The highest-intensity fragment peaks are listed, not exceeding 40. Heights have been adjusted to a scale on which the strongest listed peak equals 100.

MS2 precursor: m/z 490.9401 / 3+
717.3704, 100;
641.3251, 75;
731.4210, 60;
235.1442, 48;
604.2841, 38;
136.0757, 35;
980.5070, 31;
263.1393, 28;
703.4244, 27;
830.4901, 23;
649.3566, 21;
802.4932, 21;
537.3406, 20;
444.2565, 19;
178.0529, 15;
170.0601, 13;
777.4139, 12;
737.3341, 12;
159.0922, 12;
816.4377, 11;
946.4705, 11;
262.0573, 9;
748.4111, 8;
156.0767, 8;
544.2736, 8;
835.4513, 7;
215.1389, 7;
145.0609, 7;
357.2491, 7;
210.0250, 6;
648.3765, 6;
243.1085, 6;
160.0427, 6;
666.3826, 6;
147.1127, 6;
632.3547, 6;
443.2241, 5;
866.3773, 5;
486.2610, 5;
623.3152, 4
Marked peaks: y1 +H = 156.08; y2 +S = 243.11; y4 +SL = 443.22; y5 +T = 544.27; y6 +P = 641.33; b4++ = 235.14; b5 +Y = 632.35; b6 +V = 731.42; b7 +V = 830.49; y6-H2O = 623.32; a6 = 703.42; a7 = 802.49; imm Y = 136.08
Likeliest peptide: KRPSYVVPTSLSH
Match confidence: very strong
Mods: none; Calculated mass: 1469.7991 Da; Matched intensity: 43%; Backbone bonds with an ion: 8 of 12; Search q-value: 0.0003; Taxon: Homo sapiens; Precursor neutral mass: 1469.798 Da

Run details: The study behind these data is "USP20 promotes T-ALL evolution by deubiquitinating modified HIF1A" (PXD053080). Material from Homo sapiens was analysed. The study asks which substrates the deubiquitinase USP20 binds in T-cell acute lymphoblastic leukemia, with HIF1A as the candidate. Cleaved with trypsin. Instrument for these spectra: Orbitrap Exploris 480. Processing: isotope clusters collapsed and converted to charge 1; other peaks left as measured.